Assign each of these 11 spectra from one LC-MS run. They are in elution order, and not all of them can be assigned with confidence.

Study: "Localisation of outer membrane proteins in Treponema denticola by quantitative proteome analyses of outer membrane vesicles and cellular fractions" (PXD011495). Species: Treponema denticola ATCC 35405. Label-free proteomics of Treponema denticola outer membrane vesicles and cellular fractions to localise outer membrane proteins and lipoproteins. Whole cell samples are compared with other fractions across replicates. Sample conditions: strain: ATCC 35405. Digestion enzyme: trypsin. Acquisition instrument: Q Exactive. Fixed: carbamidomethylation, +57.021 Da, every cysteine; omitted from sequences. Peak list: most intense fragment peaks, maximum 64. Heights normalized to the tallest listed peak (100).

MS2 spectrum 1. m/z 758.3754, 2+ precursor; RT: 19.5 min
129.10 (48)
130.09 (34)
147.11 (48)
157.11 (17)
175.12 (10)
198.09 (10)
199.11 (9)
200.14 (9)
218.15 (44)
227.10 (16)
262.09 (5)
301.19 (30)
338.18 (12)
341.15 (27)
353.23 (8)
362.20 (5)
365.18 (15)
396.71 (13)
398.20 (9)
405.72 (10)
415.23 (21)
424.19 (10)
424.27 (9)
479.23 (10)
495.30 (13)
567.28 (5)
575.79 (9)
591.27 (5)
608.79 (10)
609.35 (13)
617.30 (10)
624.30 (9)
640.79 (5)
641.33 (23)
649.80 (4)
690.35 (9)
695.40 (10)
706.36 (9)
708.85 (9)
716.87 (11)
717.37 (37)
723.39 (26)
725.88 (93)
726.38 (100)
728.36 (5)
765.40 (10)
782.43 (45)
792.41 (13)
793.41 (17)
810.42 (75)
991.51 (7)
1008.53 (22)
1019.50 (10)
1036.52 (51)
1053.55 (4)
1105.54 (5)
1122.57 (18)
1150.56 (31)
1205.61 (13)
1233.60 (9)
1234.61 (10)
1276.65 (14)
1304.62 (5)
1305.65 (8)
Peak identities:
| m/z | ion |
|---|---|
| 147.11 | y1 +K |
| 218.15 | y2 +A |
| 365.18 | y3 +M[Oxidation] |
| 479.23 | y4 +N |
| 353.23 | b3 +RPV |
| 424.27 | b4 +A |
| 495.30 | b5 +A |
| 609.35 | b6 +N |
| 723.39 | b7 +N |
| 362.20 | b7 2+ |
| 810.42 | b8 +S |
| 405.72 | b8 2+ |
| 1036.52 | b10 +PE |
| 1150.56 | b11 +N |
| 575.79 | b11 2+ |
| 129.10 | y1-H2O |
| 130.09 | y1-NH3 |
| 200.14 | y2-H2O |
| 301.19 | y3-CH4SO |
| 415.23 | y4-CH4SO |
| 641.33 | y6-CH4SO |
| 728.36 | y7-CH4SO |
| 706.36 | b7-NH3 |
| 792.41 | b8-H2O |
| 396.71 | b8-H2O 2+ |
| 1019.50 | b10-NH3 |
| 567.28 | b11-NH3 2+ |
| 1233.60 | b12-CH4SO |
| 640.79 | b12-NH3 2+ |
| 695.40 | a7 |
| 782.43 | a8 |
| 1008.53 | a10 |
| 1122.57 | a11 |
| 725.88 | parent-CH4SO 2+ |
| 341.15 | int PEN |
| 726.38 | parent-CH4SO 2+ isotope |
| 1234.61 | b12-CH4SO isotope |
Potential peptides:
  RPVAANNSPENM[Oxidation]AK as its M+1 isotope (confidence 0.99)

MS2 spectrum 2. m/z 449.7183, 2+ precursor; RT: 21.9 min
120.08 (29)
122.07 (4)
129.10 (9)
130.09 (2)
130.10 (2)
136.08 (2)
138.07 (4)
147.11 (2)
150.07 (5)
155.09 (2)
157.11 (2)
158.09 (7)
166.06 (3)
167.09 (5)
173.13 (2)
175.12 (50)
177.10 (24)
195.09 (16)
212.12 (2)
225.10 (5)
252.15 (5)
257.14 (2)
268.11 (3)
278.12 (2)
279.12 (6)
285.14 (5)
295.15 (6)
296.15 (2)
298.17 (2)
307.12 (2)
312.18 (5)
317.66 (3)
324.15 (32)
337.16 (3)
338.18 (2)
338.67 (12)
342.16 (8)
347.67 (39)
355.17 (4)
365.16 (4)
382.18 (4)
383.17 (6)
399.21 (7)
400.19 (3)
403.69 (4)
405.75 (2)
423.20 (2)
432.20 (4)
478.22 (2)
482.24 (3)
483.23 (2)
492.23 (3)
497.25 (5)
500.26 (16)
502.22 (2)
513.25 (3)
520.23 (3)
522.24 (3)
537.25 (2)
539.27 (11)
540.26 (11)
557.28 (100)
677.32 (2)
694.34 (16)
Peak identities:
| m/z | ion |
|---|---|
| 175.12 | y1 +R |
| 312.18 | y2 +H |
| 399.21 | y3 +S |
| 500.26 | y4 +T |
| 557.28 | y5 +G |
| 694.34 | y6 +H |
| 347.67 | y6 2+ |
| 342.16 | b3 +GFH |
| 157.11 | y1-H2O |
| 158.09 | y1-NH3 |
| 295.15 | y2-NH3 |
| 382.18 | y3-NH3 |
| 482.24 | y4-H2O |
| 483.23 | y4-NH3 |
| 539.27 | y5-H2O |
| 540.26 | y5-NH3 |
| 677.32 | y6-NH3 |
| 338.67 | y6-H2O 2+ |
| 324.15 | b3-H2O |
| 177.10 | a2 |
| 167.09 | int HG-CO |
| 195.09 | int HG |
| 225.10 | int SH |
| 257.14 | int FH-CO |
| 285.14 | int FH |
| 383.17 | int HGTS |
| 120.08 | Imm-F |
Potential peptides:
  GFHGTSHR (confidence 0.99)

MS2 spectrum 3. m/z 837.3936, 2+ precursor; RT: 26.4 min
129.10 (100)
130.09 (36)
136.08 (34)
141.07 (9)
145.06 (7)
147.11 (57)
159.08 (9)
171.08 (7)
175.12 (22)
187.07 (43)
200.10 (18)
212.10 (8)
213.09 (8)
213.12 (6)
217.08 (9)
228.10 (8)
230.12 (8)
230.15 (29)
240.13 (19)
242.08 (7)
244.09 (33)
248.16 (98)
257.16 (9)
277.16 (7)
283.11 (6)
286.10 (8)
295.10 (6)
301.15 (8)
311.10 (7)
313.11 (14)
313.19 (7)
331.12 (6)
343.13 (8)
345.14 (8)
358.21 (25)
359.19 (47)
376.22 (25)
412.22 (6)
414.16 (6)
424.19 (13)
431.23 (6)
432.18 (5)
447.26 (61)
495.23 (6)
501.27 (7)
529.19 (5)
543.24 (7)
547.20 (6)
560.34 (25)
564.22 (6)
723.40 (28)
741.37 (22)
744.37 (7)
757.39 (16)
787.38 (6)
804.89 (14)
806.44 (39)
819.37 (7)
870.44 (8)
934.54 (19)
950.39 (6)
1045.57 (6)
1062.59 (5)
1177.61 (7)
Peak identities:
| m/z | ion |
|---|---|
| 147.11 | y1 +K |
| 248.16 | y2 +T |
| 376.22 | y3 +Q |
| 447.26 | y4 +A |
| 560.34 | y5 +L |
| 723.40 | y6 +Y |
| 870.44 | y7 +M[Oxidation] |
| 187.07 | b2 +AD |
| 244.09 | b3 +G |
| 331.12 | b4 +S |
| 432.18 | b5 +T |
| 547.20 | b6 +D |
| 950.39 | b9 +QKM[Oxidation] |
| 129.10 | y1-H2O |
| 130.09 | y1-NH3 |
| 230.15 | y2-H2O |
| 358.21 | y3-H2O |
| 359.19 | y3-NH3 |
| 806.44 | y7-CH4SO |
| 934.54 | y8-CH4SO |
| 1062.59 | y9-CH4SO |
| 313.11 | b4-H2O |
| 414.16 | b5-H2O |
| 529.19 | b6-H2O |
| 159.08 | a2 |
| 804.89 | parent-CH4SO 2+ |
| 145.06 | int GS |
| 200.10 | int AQ |
| 212.10 | int QT-H2O |
| 217.08 | int TD |
| 230.12 | int QT |
| 257.16 | int QK |
| 277.16 | int YL |
| 283.11 | int M[Oxidation]Y-CO |
| 301.15 | int AQT |
| 311.10 | int M[Oxidation]Y |
| 313.19 | int LAQ |
| 345.14 | int TDQ |
| 424.19 | int M[Oxidation]YL |
| 495.23 | int M[Oxidation]YLA |
| 136.08 | Imm-Y |
Potential peptides:
  ADGSTDQKM[Oxidation]YLAQTK as its M+1 isotope (confidence 0.98)

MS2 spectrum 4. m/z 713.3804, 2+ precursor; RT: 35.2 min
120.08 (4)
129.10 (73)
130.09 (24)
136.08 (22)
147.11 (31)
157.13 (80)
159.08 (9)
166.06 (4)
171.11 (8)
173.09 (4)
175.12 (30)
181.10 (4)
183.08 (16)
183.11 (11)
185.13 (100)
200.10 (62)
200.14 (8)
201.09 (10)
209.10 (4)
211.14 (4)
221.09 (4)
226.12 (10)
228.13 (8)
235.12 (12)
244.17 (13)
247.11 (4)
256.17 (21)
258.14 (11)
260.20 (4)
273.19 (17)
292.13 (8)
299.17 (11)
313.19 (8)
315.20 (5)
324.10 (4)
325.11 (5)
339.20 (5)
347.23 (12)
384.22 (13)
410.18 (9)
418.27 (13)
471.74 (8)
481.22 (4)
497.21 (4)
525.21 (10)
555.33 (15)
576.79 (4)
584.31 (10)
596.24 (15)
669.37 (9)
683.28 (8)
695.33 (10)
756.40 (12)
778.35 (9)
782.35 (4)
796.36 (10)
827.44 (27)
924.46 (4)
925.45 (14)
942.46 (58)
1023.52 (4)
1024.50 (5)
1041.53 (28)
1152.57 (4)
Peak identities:
| m/z | ion |
|---|---|
| 147.11 | y1 +K |
| 260.20 | y2 +L |
| 347.23 | y3 +S |
| 418.27 | y4 +A |
| 555.33 | y5 +H |
| 827.44 | y8 +ASN |
| 942.46 | y9 +D |
| 471.74 | y9 2+ |
| 1041.53 | y10 +V |
| 185.13 | b2 +AL |
| 256.17 | b3 +A |
| 384.22 | b4 +Q |
| 129.10 | y1-H2O |
| 130.09 | y1-NH3 |
| 924.46 | y9-H2O |
| 925.45 | y9-NH3 |
| 1023.52 | y10-H2O |
| 1024.50 | y10-NH3 |
| 1152.57 | y11-NH3 |
| 576.79 | y11-NH3 2+ |
| 157.13 | a2 |
| 159.08 | int AS |
| 200.10 | int AQ |
| 200.14 | int QV-CO |
| 209.10 | int HA |
| 228.13 | int QV |
| 299.17 | int AQV |
| 313.19 | int LAQ |
| 410.18 | int ASNH |
Potential peptides:
  ALAQVDASNHASLK as its M+1 isotope (confidence 0.99)

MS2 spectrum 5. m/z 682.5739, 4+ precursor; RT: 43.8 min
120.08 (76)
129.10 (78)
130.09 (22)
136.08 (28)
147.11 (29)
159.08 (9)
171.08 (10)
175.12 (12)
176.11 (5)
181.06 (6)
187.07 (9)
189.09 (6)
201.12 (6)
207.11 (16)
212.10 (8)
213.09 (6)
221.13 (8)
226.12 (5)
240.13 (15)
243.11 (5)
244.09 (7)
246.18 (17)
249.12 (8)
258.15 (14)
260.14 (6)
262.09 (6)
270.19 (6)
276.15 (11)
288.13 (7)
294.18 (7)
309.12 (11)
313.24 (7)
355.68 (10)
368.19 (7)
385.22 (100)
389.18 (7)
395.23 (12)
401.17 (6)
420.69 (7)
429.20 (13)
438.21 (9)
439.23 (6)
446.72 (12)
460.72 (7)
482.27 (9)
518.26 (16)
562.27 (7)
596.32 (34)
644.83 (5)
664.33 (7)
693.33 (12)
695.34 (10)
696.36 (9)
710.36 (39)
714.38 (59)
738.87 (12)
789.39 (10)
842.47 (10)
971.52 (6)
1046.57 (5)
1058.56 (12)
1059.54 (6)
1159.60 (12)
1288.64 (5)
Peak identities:
| m/z | ion |
|---|---|
| 147.11 | y1 +K |
| 276.15 | y2 +E |
| 518.26 | y4 +NQ |
| 714.38 | y6 +PV |
| 842.47 | y7 +K |
| 971.52 | y8 +E |
| 1058.56 | y9 +S |
| 1159.60 | y10 +T |
| 1288.64 | y11 +E |
| 644.83 | y11 2+ |
| 695.34 | y12 2+ +T |
| 738.87 | y13 2+ +S |
| 789.39 | y14 2+ +T |
| 270.19 | b2 +RI |
| 385.22 | b3 +D |
| 482.27 | b4 +P |
| 596.32 | b5 +N |
| 710.36 | b6 +N |
| 355.68 | b6 2+ |
| 429.20 | b7 2+ +M[Oxidation] |
| 129.10 | y1-H2O |
| 130.09 | y1-NH3 |
| 258.15 | y2-H2O |
| 368.19 | b3-NH3 |
| 693.33 | b6-NH3 |
| 420.69 | b7-NH3 2+ |
| 171.08 | int TS-H2O |
| 189.09 | int TS |
| 212.10 | int PN |
| 213.09 | int DP |
| 221.13 | int FT-CO |
| 243.11 | int NQ |
| 249.12 | int FT |
| 262.09 | int NM[Oxidation] |
| 120.08 | Imm-F |
Potential peptides:
  RIDPNNM[Oxidation]GSFTSTETSEKPVNQEK as its M+2 isotope (confidence 0.99)

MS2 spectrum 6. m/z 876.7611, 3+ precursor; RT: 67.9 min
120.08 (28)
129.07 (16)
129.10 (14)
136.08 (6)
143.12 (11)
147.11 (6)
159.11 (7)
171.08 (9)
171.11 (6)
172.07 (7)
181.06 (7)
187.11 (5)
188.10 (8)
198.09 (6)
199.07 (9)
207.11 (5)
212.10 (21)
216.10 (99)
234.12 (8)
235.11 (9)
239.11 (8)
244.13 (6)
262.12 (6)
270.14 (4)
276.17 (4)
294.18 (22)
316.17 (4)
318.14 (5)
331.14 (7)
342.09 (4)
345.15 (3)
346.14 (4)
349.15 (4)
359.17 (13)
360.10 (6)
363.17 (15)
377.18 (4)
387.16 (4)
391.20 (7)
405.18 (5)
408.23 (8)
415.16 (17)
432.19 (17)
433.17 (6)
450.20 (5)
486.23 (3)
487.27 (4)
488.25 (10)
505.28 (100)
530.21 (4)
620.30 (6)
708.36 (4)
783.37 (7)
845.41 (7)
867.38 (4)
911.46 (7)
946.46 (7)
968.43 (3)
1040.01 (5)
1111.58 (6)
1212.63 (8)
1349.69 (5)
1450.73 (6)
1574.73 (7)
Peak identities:
| m/z | ion |
|---|---|
| 147.11 | y1 +K |
| 294.18 | y2 +F |
| 408.23 | y3 +N |
| 505.28 | y4 +P |
| 620.30 | y5 +D |
| 783.37 | y6 +Y |
| 911.46 | y7 +K |
| 1111.58 | y9 +SI |
| 1212.63 | y10 +T |
| 1349.69 | y11 +H |
| 1450.73 | y12 +T |
| 1040.01 | y18 2+ |
| 216.10 | b2 +TN |
| 363.17 | b3 +F |
| 450.20 | b4 +S |
| 129.10 | y1-H2O |
| 276.17 | y2-H2O |
| 391.20 | y3-NH3 |
| 487.27 | y4-H2O |
| 488.25 | y4-NH3 |
| 198.09 | b2-H2O |
| 199.07 | b2-NH3 |
| 345.15 | b3-H2O |
| 346.14 | b3-NH3 |
| 432.19 | b4-H2O |
| 433.17 | b4-NH3 |
| 188.10 | a2 |
| 143.12 | int GI-CO |
| 159.11 | int SV-CO |
| 171.11 | int GI |
| 187.11 | int SV |
| 207.11 | int FS-CO |
| 212.10 | int PN |
| 234.12 | int NF-CO |
| 235.11 | int FS |
| 239.11 | int TH |
| 244.13 | int SVG |
| 262.12 | int NF |
| 331.14 | int NFS-H2O |
| 342.09 | int EDD-H2O |
| 349.15 | int NFS |
| 359.17 | int PNF |
| 360.10 | int EDD |
| 120.08 | Imm-F |
| 136.08 | Imm-Y |
Potential peptides:
  TNFSVGIEDDVTHTSIKYDPNFK as its M+1 isotope (confidence 0.99)

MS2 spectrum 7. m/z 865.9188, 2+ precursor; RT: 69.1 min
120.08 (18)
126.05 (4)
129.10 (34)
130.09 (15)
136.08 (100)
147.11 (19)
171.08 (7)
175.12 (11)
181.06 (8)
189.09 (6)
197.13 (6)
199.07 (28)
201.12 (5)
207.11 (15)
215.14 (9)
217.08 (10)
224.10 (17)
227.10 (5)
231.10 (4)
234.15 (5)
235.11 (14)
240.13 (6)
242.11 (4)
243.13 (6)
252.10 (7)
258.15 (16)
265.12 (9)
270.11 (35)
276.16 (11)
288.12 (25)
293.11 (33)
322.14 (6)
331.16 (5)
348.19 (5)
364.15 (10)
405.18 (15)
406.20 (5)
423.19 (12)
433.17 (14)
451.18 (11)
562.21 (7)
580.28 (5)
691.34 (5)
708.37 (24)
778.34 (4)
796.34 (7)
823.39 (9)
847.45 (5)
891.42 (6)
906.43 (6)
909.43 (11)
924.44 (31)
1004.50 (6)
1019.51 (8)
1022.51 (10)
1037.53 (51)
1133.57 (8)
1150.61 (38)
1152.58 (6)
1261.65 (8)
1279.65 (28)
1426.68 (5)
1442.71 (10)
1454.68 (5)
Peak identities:
| m/z | ion |
|---|---|
| 147.11 | y1 +K |
| 276.16 | y2 +E |
| 708.37 | y5 +RFE |
| 823.39 | y6 +D |
| 924.44 | y7 +T |
| 1037.53 | y8 +L |
| 1150.61 | y9 +I |
| 1279.65 | y10 +E |
| 1442.71 | y11 +Y |
| 217.08 | b2 +ES |
| 288.12 | b3 +A |
| 451.18 | b4 +Y |
| 1454.68 | b12 |
| 129.10 | y1-H2O |
| 130.09 | y1-NH3 |
| 258.15 | y2-H2O |
| 691.34 | y5-NH3 |
| 906.43 | y7-H2O |
| 1019.51 | y8-H2O |
| 1133.57 | y9-NH3 |
| 1261.65 | y10-H2O |
| 199.07 | b2-H2O |
| 270.11 | b3-H2O |
| 433.17 | b4-H2O |
| 189.09 | a2 |
| 423.19 | a4 |
| 1426.68 | a12 |
| 197.13 | int LT-H2O |
| 207.11 | int AY-CO |
| 215.14 | int LT |
| 235.11 | int AY |
| 243.13 | int EI |
| 265.12 | int YE-CO |
| 293.11 | int YE |
| 322.14 | int SAY |
| 364.15 | int AYE |
| 120.08 | Imm-F |
| 136.08 | Imm-Y |
Potential peptides:
  ESAYEILTDRFEEK as its M+1 isotope (confidence 0.99)

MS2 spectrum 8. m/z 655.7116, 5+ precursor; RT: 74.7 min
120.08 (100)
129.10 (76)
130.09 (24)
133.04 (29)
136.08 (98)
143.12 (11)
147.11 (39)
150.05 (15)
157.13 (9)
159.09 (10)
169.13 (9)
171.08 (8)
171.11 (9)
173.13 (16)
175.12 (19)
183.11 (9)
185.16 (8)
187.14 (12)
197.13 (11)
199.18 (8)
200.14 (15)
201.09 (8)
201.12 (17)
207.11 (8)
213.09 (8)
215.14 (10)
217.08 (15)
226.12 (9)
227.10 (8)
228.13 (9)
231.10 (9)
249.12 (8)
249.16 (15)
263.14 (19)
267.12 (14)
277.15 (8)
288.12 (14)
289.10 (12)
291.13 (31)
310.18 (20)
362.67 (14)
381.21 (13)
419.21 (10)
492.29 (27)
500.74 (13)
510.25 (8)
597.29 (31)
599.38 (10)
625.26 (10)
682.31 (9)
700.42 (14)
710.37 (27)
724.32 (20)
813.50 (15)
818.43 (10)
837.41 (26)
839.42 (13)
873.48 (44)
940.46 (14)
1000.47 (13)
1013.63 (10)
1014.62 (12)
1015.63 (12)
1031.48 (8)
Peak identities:
| m/z | ion |
|---|---|
| 147.11 | y1 +K |
| 310.18 | y2 +Y |
| 381.21 | y3 +A |
| 510.25 | y4 +E |
| 597.29 | y5 +S |
| 710.37 | y6 +I |
| 839.42 | y7 +E |
| 940.46 | y8 +T |
| 625.26 | b5 |
| 724.32 | b6 +V |
| 362.67 | b6 2+ |
| 837.41 | b7 +I |
| 419.21 | b7 2+ |
| 1000.47 | b8 +Y |
| 500.74 | b8 2+ |
| 129.10 | y1-H2O |
| 130.09 | y1-NH3 |
| 226.12 | b2-H2O |
| 227.10 | b2-NH3 |
| 173.13 | int IS-CO |
| 183.11 | int IS-H2O |
| 200.14 | int LN-CO |
| 201.09 | int EA |
| 201.12 | int IS |
| 213.09 | int TE-H2O |
| 217.08 | int SE |
| 228.13 | int LN |
| 231.10 | int TE |
| 249.16 | int IY-CO |
| 277.15 | int IY |
| 288.12 | int SEA |
| 120.08 | Imm-F |
| 133.04 | Imm-C(cam) |
| 136.08 | Imm-Y |
Potential peptides:
  KDEHDVIYLNENDKFEALCTEISEAYK as its M+1 isotope (confidence 0.75)
  KDEHDVIYLN[Deamidated]ENDKFEALCTEISEAYK (confidence 0.05)
  KDEHDVIYLNEN[Deamidated]DKFEALCTEISEAYK (confidence 0.05)
A deamidated peptide is hard to tell from a heavier isotope of the unmodified one.

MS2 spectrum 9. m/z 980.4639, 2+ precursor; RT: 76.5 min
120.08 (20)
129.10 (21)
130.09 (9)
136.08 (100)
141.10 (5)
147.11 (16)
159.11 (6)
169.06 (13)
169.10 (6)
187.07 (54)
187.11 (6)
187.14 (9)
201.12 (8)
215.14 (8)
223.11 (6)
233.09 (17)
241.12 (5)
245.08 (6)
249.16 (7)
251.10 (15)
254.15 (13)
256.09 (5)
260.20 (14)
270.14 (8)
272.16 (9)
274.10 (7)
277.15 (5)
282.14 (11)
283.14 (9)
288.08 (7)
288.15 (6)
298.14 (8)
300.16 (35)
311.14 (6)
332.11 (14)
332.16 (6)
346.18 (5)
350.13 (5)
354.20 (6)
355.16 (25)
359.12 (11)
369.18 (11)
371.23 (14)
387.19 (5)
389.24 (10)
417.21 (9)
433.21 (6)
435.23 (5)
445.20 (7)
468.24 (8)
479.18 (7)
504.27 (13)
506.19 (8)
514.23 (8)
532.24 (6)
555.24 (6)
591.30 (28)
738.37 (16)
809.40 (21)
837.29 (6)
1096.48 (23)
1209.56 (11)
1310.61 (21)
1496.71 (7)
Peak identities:
| m/z | ion |
|---|---|
| 147.11 | y1 +K |
| 260.20 | y2 +I |
| 389.24 | y3 +E |
| 504.27 | y4 +D |
| 591.30 | y5 +S |
| 738.37 | y6 +F |
| 809.40 | y7 +A |
| 1096.48 | y10 +DGD |
| 1209.56 | y11 +I |
| 1310.61 | y12 +T |
| 1496.71 | y14 +SV |
| 187.07 | b2 +EG |
| 300.16 | b3 +L |
| 129.10 | y1-H2O |
| 130.09 | y1-NH3 |
| 371.23 | y3-H2O |
| 169.06 | b2-H2O |
| 282.14 | b3-H2O |
| 532.24 | b5-H2O |
| 272.16 | a3 |
| 159.11 | int SV-CO |
| 169.10 | int SV-H2O |
| 187.11 | int SV |
| 187.14 | int TI-CO |
| 201.12 | int VT |
| 215.14 | int TI |
| 223.11 | int YS-CO |
| 233.09 | int YS-H2O |
| 245.08 | int DE |
| 249.16 | int LY-CO |
| 251.10 | int YS |
| 270.14 | int SVT-H2O |
| 277.15 | int LY |
| 288.08 | int DGD |
| 288.15 | int SVT |
| 332.11 | int SDE |
| 350.13 | int FSD |
| 359.12 | int DGDA |
| 387.19 | int TIDG |
| 479.18 | int FSDE |
| 120.08 | Imm-F |
| 136.08 | Imm-Y |
Potential peptides:
  EGLYSVTIDGDAFSDEIK as its M+1 isotope (confidence 0.99)

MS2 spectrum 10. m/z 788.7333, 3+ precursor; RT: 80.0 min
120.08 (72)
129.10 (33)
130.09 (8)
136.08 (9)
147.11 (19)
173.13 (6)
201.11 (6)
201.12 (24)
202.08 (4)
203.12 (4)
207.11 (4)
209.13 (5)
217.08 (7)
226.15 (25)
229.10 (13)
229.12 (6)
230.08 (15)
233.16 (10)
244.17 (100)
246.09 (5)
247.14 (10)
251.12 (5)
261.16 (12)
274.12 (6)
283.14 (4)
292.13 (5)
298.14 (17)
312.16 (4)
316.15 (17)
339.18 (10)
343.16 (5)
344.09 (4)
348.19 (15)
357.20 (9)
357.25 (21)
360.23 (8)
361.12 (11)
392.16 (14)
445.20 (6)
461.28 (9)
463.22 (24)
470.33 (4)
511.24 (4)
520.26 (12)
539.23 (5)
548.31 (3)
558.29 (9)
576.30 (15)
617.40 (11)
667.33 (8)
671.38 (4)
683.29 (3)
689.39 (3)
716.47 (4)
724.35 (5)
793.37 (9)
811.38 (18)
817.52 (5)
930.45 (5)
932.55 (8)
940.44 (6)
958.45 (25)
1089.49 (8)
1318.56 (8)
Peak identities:
| m/z | ion |
|---|---|
| 147.11 | y1 +K |
| 244.17 | y2 +P |
| 357.25 | y3 +I |
| 470.33 | y4 +I |
| 617.40 | y5 +F |
| 716.47 | y6 +V |
| 817.52 | y7 +T |
| 932.55 | y8 +D |
| 226.15 | b2 +KP |
| 357.20 | b3 +M |
| 520.26 | b4 +Y |
| 667.33 | b5 +F |
| 724.35 | b6 +G |
| 811.38 | b7 +S |
| 958.45 | b8 +F |
| 1089.49 | b9 +M |
| 1318.56 | b11 +ND |
| 129.10 | y1-H2O |
| 130.09 | y1-NH3 |
| 209.13 | b2-NH3 |
| 339.18 | b3-H2O |
| 793.37 | b7-H2O |
| 940.44 | b8-H2O |
| 930.45 | a8 |
| 173.13 | int TV-CO |
| 201.11 | int PM-CO |
| 201.12 | int TV |
| 202.08 | int ND-CO |
| 217.08 | int DT |
| 229.10 | int PM |
| 229.12 | int DL |
| 230.08 | int ND |
| 233.16 | int FI-CO |
| 246.09 | int MN |
| 247.14 | int VF |
| 261.16 | int FI |
| 274.12 | int FGS-H2O |
| 292.13 | int FGS |
| 298.14 | int DTV-H2O |
| 316.15 | int DTV |
| 343.16 | int NDL |
| 348.19 | int TVF |
| 360.23 | int VFI |
| 361.12 | int MND |
| 392.16 | int PMY |
| 461.28 | int TVFI |
| 463.22 | int DTVF |
| 539.23 | int PMYF |
| 683.29 | int PMYFGS |
| 120.08 | Imm-F |
| 136.08 | Imm-Y |
Potential peptides:
  KPMYFGSFMNDLDTVFIIPK as its M+1 isotope (confidence 0.99)

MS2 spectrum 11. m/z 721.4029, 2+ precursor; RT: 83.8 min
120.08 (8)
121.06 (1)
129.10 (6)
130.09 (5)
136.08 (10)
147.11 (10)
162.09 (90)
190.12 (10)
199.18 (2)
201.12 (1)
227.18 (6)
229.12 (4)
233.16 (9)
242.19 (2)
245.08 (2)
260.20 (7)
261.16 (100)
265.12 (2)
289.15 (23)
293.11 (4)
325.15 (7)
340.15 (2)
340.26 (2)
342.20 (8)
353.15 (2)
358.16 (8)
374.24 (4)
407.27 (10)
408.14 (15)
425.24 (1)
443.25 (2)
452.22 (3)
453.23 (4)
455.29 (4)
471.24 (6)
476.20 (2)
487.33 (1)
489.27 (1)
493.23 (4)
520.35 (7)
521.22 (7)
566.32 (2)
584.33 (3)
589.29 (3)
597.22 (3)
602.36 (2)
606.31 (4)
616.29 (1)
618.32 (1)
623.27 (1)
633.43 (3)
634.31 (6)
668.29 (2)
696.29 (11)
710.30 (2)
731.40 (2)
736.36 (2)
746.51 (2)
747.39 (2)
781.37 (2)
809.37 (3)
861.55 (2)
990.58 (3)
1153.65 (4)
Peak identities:
| m/z | ion |
|---|---|
| 147.11 | y1 +K |
| 260.20 | y2 +I |
| 407.27 | y3 +F |
| 520.35 | y4 +L |
| 633.43 | y5 +L |
| 746.51 | y6 +L |
| 861.55 | y7 +D |
| 990.58 | y8 +E |
| 1153.65 | y9 +Y |
| 289.15 | b2 +[Delta:H(2)C(2)]-VY |
| 452.22 | b3 +Y |
| 696.29 | b5 +ED |
| 809.37 | b6 +L |
| 129.10 | y1-H2O |
| 130.09 | y1-NH3 |
| 242.19 | y2-H2O |
| 261.16 | a2 |
| 668.29 | a5 |
| 781.37 | a6 |
| 199.18 | int LL-CO |
| 201.12 | int DL-CO |
| 227.18 | int LL |
| 229.12 | int DL |
| 245.08 | int ED |
| 265.12 | int YE-CO |
| 293.11 | int YE |
| 340.15 | int EDL-H2O |
| 340.26 | int LLL |
| 342.20 | int DLL |
| 358.16 | int EDL |
| 374.24 | int LLF |
| 408.14 | int YED |
| 455.29 | int DLLL |
| 471.24 | int EDLL |
| 487.33 | int LLLF |
| 521.22 | int YEDL |
| 120.08 | Imm-F |
| 136.08 | Imm-Y |
Potential peptides:
  [Delta:H(2)C(2)]-VYYEDLLLFIK (confidence 0.90)